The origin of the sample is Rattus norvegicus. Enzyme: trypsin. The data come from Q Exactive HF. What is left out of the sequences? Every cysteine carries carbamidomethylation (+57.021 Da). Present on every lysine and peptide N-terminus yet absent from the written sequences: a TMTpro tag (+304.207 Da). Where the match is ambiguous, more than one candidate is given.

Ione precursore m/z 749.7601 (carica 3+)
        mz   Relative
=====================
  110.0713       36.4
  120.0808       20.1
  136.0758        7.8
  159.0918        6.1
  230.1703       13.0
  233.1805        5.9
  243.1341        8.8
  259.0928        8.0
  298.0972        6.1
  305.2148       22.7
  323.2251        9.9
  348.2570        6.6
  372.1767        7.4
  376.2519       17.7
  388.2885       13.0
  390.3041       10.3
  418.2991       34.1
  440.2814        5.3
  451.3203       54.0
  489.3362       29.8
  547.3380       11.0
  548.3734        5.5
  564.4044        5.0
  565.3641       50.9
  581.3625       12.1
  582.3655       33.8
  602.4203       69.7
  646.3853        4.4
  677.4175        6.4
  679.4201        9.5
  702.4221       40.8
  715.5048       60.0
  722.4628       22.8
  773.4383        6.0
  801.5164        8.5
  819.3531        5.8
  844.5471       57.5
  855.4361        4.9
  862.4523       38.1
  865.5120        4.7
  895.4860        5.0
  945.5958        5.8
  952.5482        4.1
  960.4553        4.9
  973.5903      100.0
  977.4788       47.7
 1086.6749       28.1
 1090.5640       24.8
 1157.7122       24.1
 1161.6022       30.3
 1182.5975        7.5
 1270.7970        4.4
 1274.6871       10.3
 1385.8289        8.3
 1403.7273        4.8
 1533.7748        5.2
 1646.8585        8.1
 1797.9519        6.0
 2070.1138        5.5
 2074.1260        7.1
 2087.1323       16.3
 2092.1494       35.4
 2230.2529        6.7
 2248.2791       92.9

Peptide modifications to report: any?
No, none.

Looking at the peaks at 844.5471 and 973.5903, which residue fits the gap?
The match is glutamate (E): gap 129.0432, residue mass 129.0426.

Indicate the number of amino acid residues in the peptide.
14 residues long.

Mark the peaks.
y1 +K (451.32); y2 +N (565.36); y3 +H (702.42); y4 +C (862.45); y5 +D (977.48); y6 +I (1090.56); y7 +A (1161.60); y8 +I (1274.69); y9 +E (1403.73); b1 +A (376.25); b2 +L (489.34); b3 +I (602.42); b4 +L (715.50); b5 +E (844.55); b6 +E (973.59); b7 +I (1086.67); b8 +A (1157.71); b9 +I (1270.80); b10 +D (1385.83); y5-NH3 (960.46); a1 (348.26); a6 (945.60); int. LE (243.13); int. EE (259.09); int. CH (298.10); int. LEE (372.18); H immonium (110.07); cleaved tag (305.21)

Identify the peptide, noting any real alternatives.
ALILEEIAIDCHNK
Match probability: 0.99

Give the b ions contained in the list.
b1, b2, b3, b4, b5, b6, b7, b8, b9 and b10.

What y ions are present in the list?
y1, y2, y3, y4, y5, y6, y7, y8 and y9.

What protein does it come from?
Amyloid protein-binding protein 2 (Appbp2, A5HK05), residues 383 to 396.